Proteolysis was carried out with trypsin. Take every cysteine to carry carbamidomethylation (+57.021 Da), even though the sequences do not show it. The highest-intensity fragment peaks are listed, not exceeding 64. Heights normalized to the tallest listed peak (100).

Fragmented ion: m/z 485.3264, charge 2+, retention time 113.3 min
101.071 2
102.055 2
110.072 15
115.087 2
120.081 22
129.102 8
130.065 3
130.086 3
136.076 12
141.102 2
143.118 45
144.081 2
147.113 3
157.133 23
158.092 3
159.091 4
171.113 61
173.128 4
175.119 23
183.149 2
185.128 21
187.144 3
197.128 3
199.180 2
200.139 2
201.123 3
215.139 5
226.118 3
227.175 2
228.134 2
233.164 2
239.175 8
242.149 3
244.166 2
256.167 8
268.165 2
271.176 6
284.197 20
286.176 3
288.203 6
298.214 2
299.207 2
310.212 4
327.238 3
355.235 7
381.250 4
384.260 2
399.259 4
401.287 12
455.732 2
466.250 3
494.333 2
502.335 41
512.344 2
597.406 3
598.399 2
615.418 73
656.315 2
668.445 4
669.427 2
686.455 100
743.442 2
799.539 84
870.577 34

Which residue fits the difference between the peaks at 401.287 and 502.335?
The separation is 101.048, consistent with threonine (T) at residue mass 101.048.

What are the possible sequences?
VALALTLLR
Match confidence: very strong

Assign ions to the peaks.
686.455 [y6] | 799.539 [y7] | 615.418 [y5] | 171.113 [b2] | 143.118 [a2] | 502.335 [y4] | 870.577 [y8] | 175.119 [y1] | 157.133 [int(AL-CO)] | 185.128 [int(AL)] | 284.197 [b3] | 401.287 [y3] | 256.167 [int(ALA)] | 355.235 [b4] | 271.176 [y2-NH3] | 288.203 [y2] | 215.139 [int(LT)] | 668.445 [y6-H2O] | 399.259 [int(LALT)] | 327.238 [a4] | 187.144 [int(LT-CO)] | 158.092 [y1-NH3] | 197.128 [int(LT-H2O)] | 286.176 [int(ALT)] | 597.406 [y5-H2O] | 384.260 [y3-NH3] | 268.165 [int(ALT-H2O)] | 199.180 [int(LL-CO)] | 227.175 [int(LL)] | 299.207 [y5-H2O(2+)] | 669.427 [y6-NH3] | 298.214 [int(LAL)]

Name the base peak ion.
m/z: 686.455 | Ion: y6 | Description: the last 6 residues (ALTLLR), charge 1+

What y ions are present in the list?
y1, y2, y3, y4, y5, y6, y7 and y8.